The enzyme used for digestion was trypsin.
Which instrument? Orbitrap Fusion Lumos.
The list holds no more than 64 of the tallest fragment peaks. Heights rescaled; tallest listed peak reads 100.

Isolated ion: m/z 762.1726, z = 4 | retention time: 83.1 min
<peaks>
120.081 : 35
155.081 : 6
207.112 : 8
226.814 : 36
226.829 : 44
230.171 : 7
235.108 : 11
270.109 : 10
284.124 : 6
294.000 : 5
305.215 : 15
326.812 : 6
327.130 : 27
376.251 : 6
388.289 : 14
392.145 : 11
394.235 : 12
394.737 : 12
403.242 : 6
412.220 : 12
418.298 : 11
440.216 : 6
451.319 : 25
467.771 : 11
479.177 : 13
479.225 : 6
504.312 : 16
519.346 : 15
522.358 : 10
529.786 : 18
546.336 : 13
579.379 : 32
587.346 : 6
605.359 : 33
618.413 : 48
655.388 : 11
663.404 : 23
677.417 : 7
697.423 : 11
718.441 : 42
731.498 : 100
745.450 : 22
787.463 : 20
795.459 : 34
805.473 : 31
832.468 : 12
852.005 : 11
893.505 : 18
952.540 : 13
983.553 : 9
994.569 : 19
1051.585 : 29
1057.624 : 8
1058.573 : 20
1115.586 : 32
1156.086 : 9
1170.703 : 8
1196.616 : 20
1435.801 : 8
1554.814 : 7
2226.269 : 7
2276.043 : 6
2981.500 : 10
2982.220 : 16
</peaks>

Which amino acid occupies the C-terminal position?
Lysine (K).

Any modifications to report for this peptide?
Yes, this peptide carries a TMTpro tag on the N-terminus, a TMTpro tag on K13 and a TMTpro tag on K19.

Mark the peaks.
718.441 -> b4+ | 120.081 -> Imm-F | 795.459 -> y9++ | 605.359 -> b3+ | 579.379 -> y3+ | 805.473 -> b5+ | 451.319 -> y1+ | 663.404 -> y7++ | 1196.616 -> b8+ | 787.463 -> b5-H2O+ | 893.505 -> y6+ | 504.312 -> b2+ | 305.215 -> whole tag | 479.177 -> int(SFED) | 952.540 -> b6+ | 852.005 -> y10++ | 697.423 -> int(TYK[TMTpro]) | 392.145 -> int(FED) | 522.358 -> y2+ | 587.346 -> b3-H2O+ | 376.251 -> b1+

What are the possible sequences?
[TMTpro]-AQTISFEDFITYK[TMTpro]GEQGAK[TMTpro] (very high)

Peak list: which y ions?
y1, y2, y3, y6, y7, y9 and y10.

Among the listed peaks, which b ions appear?
b1, b2, b3, b4, b5, b6 and b8.

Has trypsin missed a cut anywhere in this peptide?
n = 1; after K13.

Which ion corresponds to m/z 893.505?
Ion y6+ is the peak at m/z 893.505: the last 6 residues (GEQGAK), charge 1+.